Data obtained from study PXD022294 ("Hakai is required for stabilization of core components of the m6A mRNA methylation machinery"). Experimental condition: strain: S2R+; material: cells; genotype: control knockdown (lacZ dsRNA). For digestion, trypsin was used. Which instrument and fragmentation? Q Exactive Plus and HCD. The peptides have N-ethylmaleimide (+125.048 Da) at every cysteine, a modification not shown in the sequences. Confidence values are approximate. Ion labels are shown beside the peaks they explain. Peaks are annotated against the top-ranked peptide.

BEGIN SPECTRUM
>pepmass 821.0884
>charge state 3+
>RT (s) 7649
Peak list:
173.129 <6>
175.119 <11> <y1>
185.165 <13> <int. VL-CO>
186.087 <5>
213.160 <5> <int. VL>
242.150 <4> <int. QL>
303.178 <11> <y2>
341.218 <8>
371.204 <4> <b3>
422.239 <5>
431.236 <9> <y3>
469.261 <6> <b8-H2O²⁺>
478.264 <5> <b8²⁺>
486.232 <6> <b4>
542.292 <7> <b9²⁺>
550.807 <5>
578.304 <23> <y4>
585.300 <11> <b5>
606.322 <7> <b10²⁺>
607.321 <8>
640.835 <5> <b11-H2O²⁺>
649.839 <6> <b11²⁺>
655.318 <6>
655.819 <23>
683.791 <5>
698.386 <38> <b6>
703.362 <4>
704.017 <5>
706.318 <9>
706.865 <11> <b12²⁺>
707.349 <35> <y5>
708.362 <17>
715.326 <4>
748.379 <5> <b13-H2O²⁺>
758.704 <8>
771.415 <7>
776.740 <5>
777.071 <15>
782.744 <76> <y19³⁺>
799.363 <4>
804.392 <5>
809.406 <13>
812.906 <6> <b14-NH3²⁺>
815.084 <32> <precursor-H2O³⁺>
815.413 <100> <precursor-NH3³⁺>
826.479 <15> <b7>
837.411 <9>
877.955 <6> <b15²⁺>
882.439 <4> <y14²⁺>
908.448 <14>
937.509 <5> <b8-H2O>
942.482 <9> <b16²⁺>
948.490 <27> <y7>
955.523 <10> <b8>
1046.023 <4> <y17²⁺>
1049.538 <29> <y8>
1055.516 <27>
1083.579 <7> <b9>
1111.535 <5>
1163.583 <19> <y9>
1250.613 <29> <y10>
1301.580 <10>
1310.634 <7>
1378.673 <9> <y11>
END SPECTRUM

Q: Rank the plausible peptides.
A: DVRDVLKEQQSNTQLEFQQR
Reliability: 99%